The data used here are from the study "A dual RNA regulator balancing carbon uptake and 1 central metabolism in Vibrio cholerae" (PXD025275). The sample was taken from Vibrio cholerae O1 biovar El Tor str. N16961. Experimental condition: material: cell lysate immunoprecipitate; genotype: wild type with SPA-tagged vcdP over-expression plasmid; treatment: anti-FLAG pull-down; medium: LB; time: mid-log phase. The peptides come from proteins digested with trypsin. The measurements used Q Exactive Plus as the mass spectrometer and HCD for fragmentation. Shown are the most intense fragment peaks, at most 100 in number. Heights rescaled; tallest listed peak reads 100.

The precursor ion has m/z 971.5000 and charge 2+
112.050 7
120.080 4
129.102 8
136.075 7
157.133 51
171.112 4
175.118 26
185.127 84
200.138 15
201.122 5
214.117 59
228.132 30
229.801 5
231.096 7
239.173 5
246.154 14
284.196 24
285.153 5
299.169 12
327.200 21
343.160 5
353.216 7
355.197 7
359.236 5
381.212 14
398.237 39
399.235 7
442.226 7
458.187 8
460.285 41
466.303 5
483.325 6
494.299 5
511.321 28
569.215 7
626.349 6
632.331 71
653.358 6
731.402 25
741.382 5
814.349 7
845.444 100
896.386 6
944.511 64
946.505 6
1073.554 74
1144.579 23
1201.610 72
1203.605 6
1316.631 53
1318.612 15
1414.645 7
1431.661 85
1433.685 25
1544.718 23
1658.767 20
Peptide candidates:
1. AIVNLDDGAEVNVGDTLAR (confidence 99%)
Precursor mass error: +2.6 ppm
Intensity explained: 81%
Cleavages seen: 15 of 18
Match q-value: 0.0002
Measured neutral mass: 1940.985 Da
Assignments:
mz,ion
175.118,y1
246.154,y2
359.236,y3
460.285,y4
632.331,y6
731.402,y7
845.444,y8
944.511,y9
1073.554,y10
1201.610,y12
1316.631,y13
1431.661,y14
185.127,b2
284.196,b3
398.237,b4
511.321,b5
626.349,b6
1414.645,y14-NH3
381.212,b4-NH3
494.299,b5-NH3
157.133,a2
483.325,a5
200.138,int NL-CO
214.117,int VN
228.132,int NL
327.200,int IVN
343.160,int NLD
442.226,int VNLD
458.187,int NLDD